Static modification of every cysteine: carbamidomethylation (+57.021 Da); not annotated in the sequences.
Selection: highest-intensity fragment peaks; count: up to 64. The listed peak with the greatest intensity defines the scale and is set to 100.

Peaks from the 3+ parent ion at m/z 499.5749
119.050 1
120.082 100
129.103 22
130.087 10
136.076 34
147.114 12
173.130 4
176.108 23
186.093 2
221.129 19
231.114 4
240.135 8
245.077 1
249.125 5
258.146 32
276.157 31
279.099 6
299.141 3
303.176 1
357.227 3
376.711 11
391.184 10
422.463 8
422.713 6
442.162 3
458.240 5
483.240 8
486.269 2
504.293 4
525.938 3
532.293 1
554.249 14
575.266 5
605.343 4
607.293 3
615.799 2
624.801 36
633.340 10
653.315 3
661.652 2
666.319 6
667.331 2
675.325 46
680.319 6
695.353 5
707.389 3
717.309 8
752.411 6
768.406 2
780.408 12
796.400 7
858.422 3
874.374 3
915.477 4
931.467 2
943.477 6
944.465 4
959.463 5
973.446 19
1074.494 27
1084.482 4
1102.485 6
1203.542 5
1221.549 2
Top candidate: FTVREFYYDEK
Assignment confidence: near certain
Competing matches: nothing close
Molecular formula: C71H97N15O21; Calculated mass: 1495.6983 Da; Matched intensity: 70%; Observed mass: 1495.703 Da
Marked peaks: 120.082 imm. F | 129.103 y1-H2O | 130.087 y1-NH3 | 136.076 imm. Y | 147.114 y1 | 221.129 a2 | 231.114 b2-H2O | 245.077 internal-DE | 249.125 b2 | 258.146 y2-H2O | 276.157 y2 | 279.099 internal-YD | 357.227 internal-TVR | 391.184 y3 | 442.162 internal-YYD | 486.269 internal-TVRE | 504.293 b4 | 532.293 internal-VREF | 554.249 y4 | 575.266 y8++ | 605.343 a5 | 615.799 y9-H2O++ | 624.801 y9++ | 633.340 b5 | 666.319 y10-H2O++ | 675.325 y10++ | 717.309 y5 | 752.411 a6 | 780.408 b6 | 915.477 a7 | 943.477 b7

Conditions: Species sampled: Homo sapiens. Digestion enzyme: trypsin. Spectra were acquired by HCD fragmentation.